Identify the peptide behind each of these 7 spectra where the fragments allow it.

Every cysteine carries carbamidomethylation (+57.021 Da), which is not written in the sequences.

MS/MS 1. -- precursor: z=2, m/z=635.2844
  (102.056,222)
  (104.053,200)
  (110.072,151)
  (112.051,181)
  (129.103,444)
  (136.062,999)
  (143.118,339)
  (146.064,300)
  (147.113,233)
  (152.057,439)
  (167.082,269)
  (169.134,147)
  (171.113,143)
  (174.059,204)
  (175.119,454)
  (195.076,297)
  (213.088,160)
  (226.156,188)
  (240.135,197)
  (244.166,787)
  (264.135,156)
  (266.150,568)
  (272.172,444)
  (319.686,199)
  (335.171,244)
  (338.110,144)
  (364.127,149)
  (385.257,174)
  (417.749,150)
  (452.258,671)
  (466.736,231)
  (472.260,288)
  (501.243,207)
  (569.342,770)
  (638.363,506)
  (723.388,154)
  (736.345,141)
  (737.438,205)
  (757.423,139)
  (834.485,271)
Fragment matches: y1 +R = 175.119 | y3 +PL = 385.257 | y5 +PS = 569.342 | y6 +S(+79.97) = 736.345 | y8++ +PV = 466.736 | b2 +AV = 171.113 | b3 +S(+79.97) = 338.110 | y6-H3PO4 = 638.363 | y6-H3PO4++ = 319.686 | y7-H3PO4 = 737.438 | y8-H3PO4 = 834.485 | y8-H3PO4++ = 417.749 | y9-H3PO4++ = 501.243 | b3-H3PO4 = 240.135 | a2 = 143.118 | int VS(+79.97)P = 364.127
Candidates:
#1 AVS(+79.97)PVS(+79.97)PSPLR: 0.98
Share of listed intensity explained: 35%

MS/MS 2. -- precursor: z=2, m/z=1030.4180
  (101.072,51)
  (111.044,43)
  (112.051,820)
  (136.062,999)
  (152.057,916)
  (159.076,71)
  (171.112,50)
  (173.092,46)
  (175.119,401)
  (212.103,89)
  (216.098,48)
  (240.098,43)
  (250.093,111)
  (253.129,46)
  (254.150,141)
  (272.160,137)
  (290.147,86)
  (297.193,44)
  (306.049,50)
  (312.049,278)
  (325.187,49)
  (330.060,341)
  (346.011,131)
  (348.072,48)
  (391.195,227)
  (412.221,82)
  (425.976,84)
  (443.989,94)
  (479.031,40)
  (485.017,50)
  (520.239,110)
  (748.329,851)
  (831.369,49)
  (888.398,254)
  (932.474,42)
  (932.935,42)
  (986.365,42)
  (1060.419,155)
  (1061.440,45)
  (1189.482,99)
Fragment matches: y1 +R = 175.119 | y2 +D = 290.147 | y3 +T = 391.195 | y4 +E = 520.239 | y6 +PM = 748.329 | y8 +GT(+79.97) = 986.365 | b2 +LG = 171.112 | b3 +T = 272.160 | y7-H3PO4 = 831.369 | y8-H3PO4 = 888.398 | y10-H3PO4 = 1060.419 | y11-H3PO4 = 1189.482 | b3-H2O = 254.150 | b4-H2O = 325.187 | b5-H2O = 412.221 | immonium Q = 101.072
Candidates:
#1 LGTASSQQEGDGT(+79.97)PMETDR: 0.99
Share of listed intensity explained: 38%

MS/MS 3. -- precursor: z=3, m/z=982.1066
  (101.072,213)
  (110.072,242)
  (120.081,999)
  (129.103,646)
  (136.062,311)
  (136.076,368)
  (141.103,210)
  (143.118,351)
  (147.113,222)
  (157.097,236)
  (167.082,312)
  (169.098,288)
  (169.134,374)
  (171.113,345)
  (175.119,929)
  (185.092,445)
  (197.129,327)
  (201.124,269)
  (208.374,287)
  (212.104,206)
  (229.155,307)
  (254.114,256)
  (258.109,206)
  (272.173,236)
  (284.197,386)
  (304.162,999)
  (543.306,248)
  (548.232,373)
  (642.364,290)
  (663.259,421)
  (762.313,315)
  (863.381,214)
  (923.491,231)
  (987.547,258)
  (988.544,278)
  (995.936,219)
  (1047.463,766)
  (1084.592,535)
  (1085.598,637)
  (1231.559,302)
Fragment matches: y1 +R = 175.119 | y2 +E = 304.162 | y4 +ED = 548.232 | y5 +D = 663.259 | y7 +TV = 863.381 | y9 +PS = 1047.463 | b2 +GI = 171.113 | b3 +L = 284.197 | y20-H3PO4++ = 995.936 | b7-H2O = 642.364 | a2 = 143.118 | int AP-CO = 141.103 | int PS-CO = 157.097 | int PS-H2O = 167.082 | int AP = 169.098 | int PV-CO = 169.134 | int PS = 185.092 | int PV = 197.129 | int TV = 201.124 | immonium F = 120.081
Candidates:
#1 GILFGTAPVPSSTSSSGS(+79.97)PSPSTVDEDER: 0.40
#2 GILFGTAPVPSSTSS(+79.97)SGSPSPSTVDEDER: 0.10
#3 GILFGTAPVPSSTSSS(+79.97)GSPSPSTVDEDER: 0.10
#4 GILFGTAPVPS(+79.97)STSSSGSPSPSTVDEDER: 0.05

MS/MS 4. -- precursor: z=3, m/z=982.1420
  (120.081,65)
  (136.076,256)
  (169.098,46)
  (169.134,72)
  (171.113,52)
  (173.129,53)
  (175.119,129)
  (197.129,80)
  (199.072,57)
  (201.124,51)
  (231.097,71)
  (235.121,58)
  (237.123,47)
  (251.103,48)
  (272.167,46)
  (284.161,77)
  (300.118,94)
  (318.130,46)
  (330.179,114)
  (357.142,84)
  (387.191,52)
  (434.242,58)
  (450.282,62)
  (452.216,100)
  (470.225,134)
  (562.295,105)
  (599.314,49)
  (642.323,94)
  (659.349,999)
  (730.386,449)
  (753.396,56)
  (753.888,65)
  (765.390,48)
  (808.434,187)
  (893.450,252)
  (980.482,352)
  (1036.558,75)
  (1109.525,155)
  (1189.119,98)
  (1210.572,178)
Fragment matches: y1 +R = 175.119 | y6 = 562.295 | y7 +P = 659.349 | y7++ = 330.179 | y8 +A = 730.386 | y9 +Y = 893.450 | y10 +S = 980.482 | y11 +E = 1109.525 | y12 +T = 1210.572 | y23++ = 1189.119 | b2 +LG = 171.113 | b4 +TD = 387.191 | y7-NH3 = 642.323 | b5-H3PO4 = 470.225 | int AP = 169.098 | int PV-CO = 169.134 | int SL-CO = 173.129 | int PV = 197.129 | int SL = 201.124 | int TE = 231.097 | int YS = 251.103 | int PVS = 284.161 | int TES-H2O = 300.118 | int TES = 318.130 | int PPVR = 450.282 | immonium Y = 136.076
Candidates:
#1 LGTDT(+79.97)PPVRPVSAYSLTESYAPGAGTTR: 0.80

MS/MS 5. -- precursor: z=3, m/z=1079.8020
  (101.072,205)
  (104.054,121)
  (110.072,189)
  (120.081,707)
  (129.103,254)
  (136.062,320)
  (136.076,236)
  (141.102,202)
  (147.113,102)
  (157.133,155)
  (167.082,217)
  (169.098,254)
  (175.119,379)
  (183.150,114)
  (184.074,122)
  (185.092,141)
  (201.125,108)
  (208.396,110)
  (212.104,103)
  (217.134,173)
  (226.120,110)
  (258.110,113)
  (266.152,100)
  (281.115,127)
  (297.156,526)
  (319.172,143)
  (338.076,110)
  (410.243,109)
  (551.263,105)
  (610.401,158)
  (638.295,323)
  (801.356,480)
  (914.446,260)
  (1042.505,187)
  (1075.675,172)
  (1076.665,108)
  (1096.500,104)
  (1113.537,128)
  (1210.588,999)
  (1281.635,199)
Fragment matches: y1 +R = 175.119 | y3 +SG = 319.172 | y5 +TM = 551.263 | y6 +S = 638.295 | y7 +Y = 801.356 | y8 +L = 914.446 | y9 +Q = 1042.505 | y10 +A = 1113.537 | y11 +P = 1210.588 | y12 +A = 1281.635 | y10-NH3 = 1096.500 | b3-H3PO4 = 258.110 | b3-H2O = 338.076 | int AP-CO = 141.102 | int AP = 169.098 | int VT = 201.125 | int PAQ = 297.156 | int PAQL = 410.243 | immonium Q = 101.072 | immonium M = 104.054 | immonium H = 110.072 | immonium F = 120.081 | immonium Y = 136.076
Candidates:
#1 S(+79.97)STFIDGIHDVTDQDNMAPAQLYSTMSGR: 0.55
#2 SS(+79.97)TFIDGIHDVTDQDNMAPAQLYSTMSGR: 0.20
#3 SST(+79.97)FIDGIHDVTDQDNMAPAQLYSTMSGR: 0.15

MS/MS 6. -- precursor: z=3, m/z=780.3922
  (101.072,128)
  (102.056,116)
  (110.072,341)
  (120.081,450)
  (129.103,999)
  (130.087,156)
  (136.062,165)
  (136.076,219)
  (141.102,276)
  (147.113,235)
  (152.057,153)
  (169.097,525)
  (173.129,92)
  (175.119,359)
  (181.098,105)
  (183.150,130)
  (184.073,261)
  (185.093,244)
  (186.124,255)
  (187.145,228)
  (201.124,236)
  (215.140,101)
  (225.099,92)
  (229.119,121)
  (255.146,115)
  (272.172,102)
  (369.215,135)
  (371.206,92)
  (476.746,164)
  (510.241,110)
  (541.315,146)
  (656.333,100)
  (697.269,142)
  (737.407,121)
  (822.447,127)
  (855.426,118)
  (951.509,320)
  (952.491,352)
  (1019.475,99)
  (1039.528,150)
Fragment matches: y1 +K = 147.113 | y3 +SH = 371.206 | y5 +GI = 541.315 | y6 +D = 656.333 | y8 +AQ = 855.426 | y9 +P = 952.491 | y9++ = 476.746 | y10 +S = 1039.528 | b2 +SP = 185.093 | b9 = 1019.475 | b9++ = 510.241 | y1-H2O = 129.103 | y1-NH3 = 130.087 | int PAIS = 369.215 | immonium Q = 101.072 | immonium H = 110.072 | immonium F = 120.081
Candidates:
#1 SPS(+79.97)PFRPAVPAISPAQDGISHK: 0.80
#2 S(+79.97)PSPFRPAVPAISPAQDGISHK: 0.10

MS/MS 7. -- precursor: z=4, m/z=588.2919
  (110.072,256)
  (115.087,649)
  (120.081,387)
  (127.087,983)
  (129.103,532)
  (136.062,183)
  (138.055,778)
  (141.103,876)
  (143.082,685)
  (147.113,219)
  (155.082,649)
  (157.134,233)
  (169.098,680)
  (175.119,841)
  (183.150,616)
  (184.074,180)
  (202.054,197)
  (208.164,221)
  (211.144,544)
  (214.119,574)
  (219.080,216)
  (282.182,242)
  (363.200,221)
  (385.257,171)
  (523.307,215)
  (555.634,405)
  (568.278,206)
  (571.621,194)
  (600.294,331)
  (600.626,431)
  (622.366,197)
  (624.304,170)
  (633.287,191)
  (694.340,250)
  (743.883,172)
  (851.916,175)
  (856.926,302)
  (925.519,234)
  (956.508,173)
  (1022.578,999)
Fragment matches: y1 +R = 175.119 | b2 +AA = 143.082 | b3 +A = 214.119 | y13-H3PO4++ = 743.883 | y15-H3PO4++ = 856.926 | a2 = 115.087 | int ALP = 282.182
Candidates:
#1 AAAAAALPES(+79.97)NDDKLDKEIATR: 0.55

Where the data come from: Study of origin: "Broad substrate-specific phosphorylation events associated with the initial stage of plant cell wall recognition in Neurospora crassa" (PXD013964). The sample derives from Neurospora crassa. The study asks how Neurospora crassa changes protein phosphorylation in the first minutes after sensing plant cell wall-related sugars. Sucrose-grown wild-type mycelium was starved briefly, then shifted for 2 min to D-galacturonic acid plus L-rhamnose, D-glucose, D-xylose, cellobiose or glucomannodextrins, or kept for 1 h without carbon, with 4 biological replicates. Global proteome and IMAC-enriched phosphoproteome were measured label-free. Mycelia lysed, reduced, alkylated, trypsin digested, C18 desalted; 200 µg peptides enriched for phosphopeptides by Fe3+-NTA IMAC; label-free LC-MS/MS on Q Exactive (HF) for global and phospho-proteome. Protease used: trypsin.